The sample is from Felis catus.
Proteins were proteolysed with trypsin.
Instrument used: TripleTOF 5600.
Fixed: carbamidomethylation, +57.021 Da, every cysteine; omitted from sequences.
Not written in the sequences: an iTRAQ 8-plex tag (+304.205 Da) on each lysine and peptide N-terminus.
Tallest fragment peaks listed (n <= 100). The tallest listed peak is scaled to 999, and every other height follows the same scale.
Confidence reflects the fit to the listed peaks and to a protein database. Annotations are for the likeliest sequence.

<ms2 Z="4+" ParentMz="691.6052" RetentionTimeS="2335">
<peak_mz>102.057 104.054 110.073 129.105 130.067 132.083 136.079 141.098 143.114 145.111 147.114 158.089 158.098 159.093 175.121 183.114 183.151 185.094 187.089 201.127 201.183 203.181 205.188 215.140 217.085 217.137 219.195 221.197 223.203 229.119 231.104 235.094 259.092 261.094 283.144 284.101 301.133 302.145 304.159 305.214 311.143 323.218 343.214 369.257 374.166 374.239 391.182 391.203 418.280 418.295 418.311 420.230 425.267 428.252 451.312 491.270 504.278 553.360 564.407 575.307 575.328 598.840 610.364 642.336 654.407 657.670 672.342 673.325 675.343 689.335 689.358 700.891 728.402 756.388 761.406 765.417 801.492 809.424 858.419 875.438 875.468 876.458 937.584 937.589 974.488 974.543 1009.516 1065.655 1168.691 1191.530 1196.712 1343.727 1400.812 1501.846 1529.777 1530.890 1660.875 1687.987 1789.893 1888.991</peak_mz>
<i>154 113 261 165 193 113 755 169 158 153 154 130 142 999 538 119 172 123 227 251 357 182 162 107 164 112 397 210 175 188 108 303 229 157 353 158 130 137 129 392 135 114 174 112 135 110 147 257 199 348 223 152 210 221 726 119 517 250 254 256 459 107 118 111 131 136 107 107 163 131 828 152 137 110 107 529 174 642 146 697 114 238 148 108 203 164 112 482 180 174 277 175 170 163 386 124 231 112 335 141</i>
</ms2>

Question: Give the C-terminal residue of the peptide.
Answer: Arginine (R)

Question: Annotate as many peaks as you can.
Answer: [(175.121, "y1"), (304.159, "y2"), (504.278, "y4"), (575.307, "y5"), (689.358, "y6"), (875.438, "y7"), (974.488, "y8"), (369.257, "b1 2+"), (937.589, "b3"), (1065.655, "b4"), (1196.712, "b5"), (598.840, "b5 2+"), (700.891, "b7 2+"), (765.417, "b8 2+"), (1660.875, "b9"), (1789.893, "b10"), (1888.991, "b11"), (374.166, "y3-NH3"), (672.342, "y6-NH3"), (858.419, "y7-NH3"), (673.325, "y11-H2O 2+"), (1168.691, "a5"), (104.054, "imm. M"), (159.093, "imm. W"), (305.214, "whole tag")]

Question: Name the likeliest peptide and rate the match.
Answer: KAEQMFGEMEVWNAISER - 99%

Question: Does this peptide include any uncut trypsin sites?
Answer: Missed cleavage count: 1; located after K1.

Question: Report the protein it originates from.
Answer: Pre-mRNA processing factor 40 homolog A (PRPF40A, A0ABI7XY61), residues 522 to 539.

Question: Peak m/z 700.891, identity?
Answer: You are looking at b7 2+ at m/z 700.891, which corresponds to the first 7 residues (KAEQMFG), charge 2+.